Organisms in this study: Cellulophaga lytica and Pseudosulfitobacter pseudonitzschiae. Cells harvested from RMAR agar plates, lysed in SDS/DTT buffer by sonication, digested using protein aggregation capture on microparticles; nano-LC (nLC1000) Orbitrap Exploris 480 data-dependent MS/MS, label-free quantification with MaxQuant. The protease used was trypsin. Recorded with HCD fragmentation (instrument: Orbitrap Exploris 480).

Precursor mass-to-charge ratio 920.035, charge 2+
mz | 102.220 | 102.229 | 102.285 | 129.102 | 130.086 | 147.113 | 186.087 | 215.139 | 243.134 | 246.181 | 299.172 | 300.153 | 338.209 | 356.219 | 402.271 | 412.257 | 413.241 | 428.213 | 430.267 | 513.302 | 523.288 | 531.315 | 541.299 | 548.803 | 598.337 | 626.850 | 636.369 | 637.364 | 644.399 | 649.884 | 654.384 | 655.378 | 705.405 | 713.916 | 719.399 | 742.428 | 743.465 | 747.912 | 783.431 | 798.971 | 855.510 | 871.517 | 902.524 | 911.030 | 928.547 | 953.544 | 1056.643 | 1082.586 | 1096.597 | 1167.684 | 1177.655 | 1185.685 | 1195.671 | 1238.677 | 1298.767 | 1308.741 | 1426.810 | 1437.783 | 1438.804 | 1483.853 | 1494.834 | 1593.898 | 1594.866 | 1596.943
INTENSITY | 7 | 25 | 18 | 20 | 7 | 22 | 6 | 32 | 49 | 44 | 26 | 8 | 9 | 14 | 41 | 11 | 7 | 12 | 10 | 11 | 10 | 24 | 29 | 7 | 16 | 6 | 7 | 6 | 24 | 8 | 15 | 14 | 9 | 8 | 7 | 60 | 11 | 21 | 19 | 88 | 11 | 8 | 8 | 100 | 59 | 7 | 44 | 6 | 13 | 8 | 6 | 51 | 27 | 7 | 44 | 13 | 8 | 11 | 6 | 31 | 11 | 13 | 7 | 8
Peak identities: [(147.11, "y_1"), (246.18, "y_2"), (402.27, "y_4"), (531.32, "y_5"), (644.40, "y_6"), (743.47, "y_7"), (871.52, "y_8"), (928.55, "y_9"), (1056.64, "y_10"), (1185.69, "y_11"), (1298.77, "y_12"), (649.88, "y_12^2"), (1426.81, "y_13"), (713.92, "y_13^2"), (1483.85, "y_14"), (742.43, "y_14^2"), (1596.94, "y_15"), (798.97, "y_15^2"), (855.51, "y_16^2"), (243.13, "b_2"), (356.22, "b_3"), (413.24, "b_4"), (541.30, "b_5"), (654.38, "b_6"), (783.43, "b_7"), (1096.60, "b_10"), (548.80, "b_10^2"), (1195.67, "b_11"), (598.34, "b_11^2"), (1308.74, "b_12"), (1437.78, "b_13"), (719.40, "b_13^2"), (1494.83, "b_14"), (747.91, "b_14^2"), (1593.90, "b_15"), (129.10, "y_1-H2O"), (130.09, "y_1-NH3"), (513.30, "y_5-H2O"), (1167.68, "y_11-H2O"), (705.41, "y_13-NH3^2"), (338.21, "b_3-H2O"), (523.29, "b_5-H2O"), (636.37, "b_6-H2O"), (637.36, "b_6-NH3"), (1177.66, "b_11-H2O"), (215.14, "a_2"), (911.03, "precursor-H2O^2"), (186.09, "int GQ"), (299.17, "int IGQ"), (300.15, "int LEG"), (412.26, "int IIGQ"), (428.21, "int GQLE")]
Best hit: EIIGQLEKGQVLEGVVK
How sure: confident
Next best: none
PTMs: none; Elemental formula: C82H143N21O26; Calculated mass: 1838.0513 Da; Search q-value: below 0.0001; Measured neutral mass: 1838.055 Da